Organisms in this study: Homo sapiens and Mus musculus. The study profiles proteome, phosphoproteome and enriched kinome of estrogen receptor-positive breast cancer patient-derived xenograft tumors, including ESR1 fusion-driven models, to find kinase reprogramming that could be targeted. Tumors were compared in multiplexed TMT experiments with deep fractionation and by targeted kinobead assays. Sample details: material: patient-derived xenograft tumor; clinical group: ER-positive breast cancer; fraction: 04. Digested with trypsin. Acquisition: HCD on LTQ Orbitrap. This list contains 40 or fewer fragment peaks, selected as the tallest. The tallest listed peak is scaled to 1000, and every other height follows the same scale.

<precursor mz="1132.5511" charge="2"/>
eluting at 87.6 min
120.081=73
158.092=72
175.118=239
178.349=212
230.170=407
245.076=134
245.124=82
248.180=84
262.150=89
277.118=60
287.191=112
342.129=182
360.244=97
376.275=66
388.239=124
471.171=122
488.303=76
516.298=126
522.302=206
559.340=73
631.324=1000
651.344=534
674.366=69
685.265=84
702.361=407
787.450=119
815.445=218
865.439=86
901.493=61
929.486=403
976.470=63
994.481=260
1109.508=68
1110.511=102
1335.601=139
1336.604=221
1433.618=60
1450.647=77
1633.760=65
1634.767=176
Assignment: (+229.16)-GTQDALNPEDEVDEFLSR - very likely, 90%
Modified residues: a TMT 6/10/11-plex tag on the N-terminus
Formula: C93[13C]4H151N24[15N]O37
Mass error: +3.1 ppm
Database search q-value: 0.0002
Source protein: Adenylate cyclase type 6 (ADCY6, O43306)
Species: Homo sapiens
Neutral mass: 2263.088 Da
Residues whose order the peaks leave open: P8-E9, V12-D13, F15-L16
Annotation: F immonium 120.081; y1-NH3 158.092; y1 175.118; intact tag 230.170; internal-ED 245.076; y2-NH3 245.124; y2 262.150; internal-EF 277.118; b1 287.191; internal-PED 342.129; a2 360.244; b2 388.239; internal-PEDE 471.171; a3 488.303; b3 516.298; y4 522.302; b4 631.324; y5 651.344; a5 674.366; internal-PEDEVD 685.265; b5 702.361; a6 787.450; b6 815.445; y7 865.439; a7 901.493; b7 929.486; y8-H2O 976.470; y8 994.481; y9 1109.508; y11 1335.601; y11 isotope 1336.604; y14 1633.760